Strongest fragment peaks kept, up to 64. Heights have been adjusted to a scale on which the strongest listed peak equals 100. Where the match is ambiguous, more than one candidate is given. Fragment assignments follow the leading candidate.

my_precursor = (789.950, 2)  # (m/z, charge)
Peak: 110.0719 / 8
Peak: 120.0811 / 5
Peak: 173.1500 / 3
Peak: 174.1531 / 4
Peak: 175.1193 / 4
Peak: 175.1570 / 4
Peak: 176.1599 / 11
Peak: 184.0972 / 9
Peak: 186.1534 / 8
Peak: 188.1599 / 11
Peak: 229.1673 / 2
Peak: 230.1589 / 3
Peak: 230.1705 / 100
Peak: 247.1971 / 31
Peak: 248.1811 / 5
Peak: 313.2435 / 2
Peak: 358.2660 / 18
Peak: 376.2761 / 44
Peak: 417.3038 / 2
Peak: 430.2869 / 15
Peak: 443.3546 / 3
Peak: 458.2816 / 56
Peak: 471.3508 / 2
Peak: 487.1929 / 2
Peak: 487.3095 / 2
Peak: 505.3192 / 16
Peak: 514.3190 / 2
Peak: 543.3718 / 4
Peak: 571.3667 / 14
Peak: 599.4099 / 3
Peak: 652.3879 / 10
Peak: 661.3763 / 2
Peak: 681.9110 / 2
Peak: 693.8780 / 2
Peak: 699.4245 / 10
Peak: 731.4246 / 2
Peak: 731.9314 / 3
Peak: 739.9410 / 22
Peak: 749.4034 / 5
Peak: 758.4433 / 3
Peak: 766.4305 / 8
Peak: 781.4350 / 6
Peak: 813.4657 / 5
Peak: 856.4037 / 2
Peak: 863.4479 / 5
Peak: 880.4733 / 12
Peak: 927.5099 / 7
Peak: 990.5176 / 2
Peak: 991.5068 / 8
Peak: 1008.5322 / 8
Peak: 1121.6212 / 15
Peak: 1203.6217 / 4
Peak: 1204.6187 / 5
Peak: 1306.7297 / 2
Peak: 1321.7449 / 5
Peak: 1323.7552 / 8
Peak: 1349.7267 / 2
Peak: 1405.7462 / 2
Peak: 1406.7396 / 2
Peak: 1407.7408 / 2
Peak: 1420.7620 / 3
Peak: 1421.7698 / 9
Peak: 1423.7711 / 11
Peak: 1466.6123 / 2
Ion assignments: 376.2761 y1, 505.3192 y2, 652.3879 y3, 766.4305 y4, 880.4733 y5, 1008.5322 y6, 1121.6212 y7, 458.2816 b1, 571.3667 b2, 699.4245 b3, 813.4657 b4, 927.5099 b5, 1203.6217 b7, 358.2660 y1-H2O, 487.3095 y2-H2O, 749.4034 y4-NH3, 863.4479 y5-NH3, 990.5176 y6-H2O, 991.5068 y6-NH3, 430.2869 a1, 543.3718 a2, 781.4350 prec-NH3++, 120.0811 immonium F, 230.1705 intact tag, 1204.6187 b7 isotope
Proposed peptide: (+229.16)-K(+100.02)IQNNFEK(+229.16), 90%
Modifications: a TMT 6/10/11-plex tag on the N-terminus, succinylation on K1 and a TMT 6/10/11-plex tag on K8
Molecular formula: C65[13C]8H117N15[15N]2O21
Calculated monoisotopic mass: 1577.8819 Da
Share of listed intensity explained: 66%
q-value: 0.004
Residues the ladder does not order: none

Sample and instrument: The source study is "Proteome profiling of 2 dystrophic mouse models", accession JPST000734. Material from Mus musculus was analysed. The sample was digested using trypsin. Tandem mass spectra were obtained on Q Exactive by means of HCD fragmentation.